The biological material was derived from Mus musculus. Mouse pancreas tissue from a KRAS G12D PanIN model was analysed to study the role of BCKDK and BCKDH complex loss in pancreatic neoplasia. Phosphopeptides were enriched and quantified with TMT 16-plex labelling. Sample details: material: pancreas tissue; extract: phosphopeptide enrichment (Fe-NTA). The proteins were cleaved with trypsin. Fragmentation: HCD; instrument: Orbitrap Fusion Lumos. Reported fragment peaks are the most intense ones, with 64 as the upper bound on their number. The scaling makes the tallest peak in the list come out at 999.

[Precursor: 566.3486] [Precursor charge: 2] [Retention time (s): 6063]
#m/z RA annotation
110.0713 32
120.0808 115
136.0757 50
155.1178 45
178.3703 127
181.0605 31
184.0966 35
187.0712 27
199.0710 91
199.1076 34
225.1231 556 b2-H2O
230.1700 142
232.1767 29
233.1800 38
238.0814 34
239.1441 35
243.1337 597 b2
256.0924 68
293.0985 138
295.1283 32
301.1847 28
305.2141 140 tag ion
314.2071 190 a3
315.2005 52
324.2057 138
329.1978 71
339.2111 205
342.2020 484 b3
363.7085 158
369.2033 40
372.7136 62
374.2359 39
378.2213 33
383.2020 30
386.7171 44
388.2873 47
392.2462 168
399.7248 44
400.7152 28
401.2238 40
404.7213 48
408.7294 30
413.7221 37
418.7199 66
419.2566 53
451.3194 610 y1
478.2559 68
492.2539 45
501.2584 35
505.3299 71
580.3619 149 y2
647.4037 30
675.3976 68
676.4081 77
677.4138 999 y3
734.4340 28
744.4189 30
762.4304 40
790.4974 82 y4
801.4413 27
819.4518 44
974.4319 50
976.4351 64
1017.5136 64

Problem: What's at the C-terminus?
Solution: K = lysine.

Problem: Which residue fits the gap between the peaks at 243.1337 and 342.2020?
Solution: The gap equals 99.0683 and corresponds to valine (V), which has a residue mass of 99.0684.

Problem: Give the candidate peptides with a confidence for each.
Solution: {"[Acetyl]-SLVIPEK[TMTpro]": "99%"}

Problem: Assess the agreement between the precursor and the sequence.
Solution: The m/z should be 566.3509 in theory, so the error is -4.0 ppm.

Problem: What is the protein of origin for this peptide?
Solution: Small ribosomal subunit protein uS13 (Rps18, P62270), residues 2 to 8; number of other genes with the same peptide: 2.

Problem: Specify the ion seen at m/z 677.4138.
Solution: m/z 677.4138: y3, the last 3 residues (PEK), charge 1+.